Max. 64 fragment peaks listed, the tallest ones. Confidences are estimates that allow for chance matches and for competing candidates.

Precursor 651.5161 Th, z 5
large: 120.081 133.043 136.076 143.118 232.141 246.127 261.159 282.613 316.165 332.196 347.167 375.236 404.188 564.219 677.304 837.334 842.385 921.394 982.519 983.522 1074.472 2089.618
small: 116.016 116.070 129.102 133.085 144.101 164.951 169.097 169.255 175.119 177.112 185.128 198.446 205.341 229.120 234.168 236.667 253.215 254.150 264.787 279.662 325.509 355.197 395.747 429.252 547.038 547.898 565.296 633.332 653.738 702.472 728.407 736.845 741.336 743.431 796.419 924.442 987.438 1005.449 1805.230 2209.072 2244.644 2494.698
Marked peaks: 175.119 y(1) +R, 232.141 y(2) +G, 347.167 y(3) +N(deam), 404.188 y(4) +G, 564.219 y(5) +C(cam), 282.613 y(5)^2, 677.304 y(6) +I, 837.334 y(7) +C(cam), 921.394 y(15)^2, 982.519 b(10), 169.097 b(2)-18, 796.419 b(8)-18, 185.128 int. LA, 261.159 int. FL, 316.165 int. PAF, 332.196 int. AFL, 355.197 int. PEK, 429.252 int. PAFL, 741.336 int. PEKEQE, 120.081 imm F, 133.043 imm C(cam), 136.076 imm Y, 983.522 b(10) M+1
Match: VSVQLEASPAFLAVPEKEQETYC(cam)IC(cam)GN(deam)GR - fairly confident, 90%
Formula: C140H221N37O48S2 | Precursor error: +0.3 ppm | Matched intensity: 58% | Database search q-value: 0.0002 | Protein: Alpha-2-macroglobulin (A2M, Q7SIH1) | Residues: 826-854 | Precursor neutral mass: 3252.544 Da | Residues whose order the peaks leave open: V1-A10, F11-V14, P15-Y22

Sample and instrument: Sample species: Homo sapiens. The study asks how silencing of the surface molecule CD99 changes the proteome of Ewing sarcoma cells and their extracellular vesicles. Stable CD99-silenced (shRNA) and scrambled-control TC-71 cells were compared by label-free proteomics. This deposit holds the vesicle runs: two variants, each with two biological replicates injected twice. Recorded for this sample: strain: TC-71; material: extracellular vesicles from cell culture medium; health: Ewing sarcoma; medium: IMDM with 10% vesicle-depleted fetal bovine serum; time: 24 h conditioning; extract: RIPA lysate, tryptic digest. Proteolysis: trypsin. For these measurements the instrument was Q Exactive.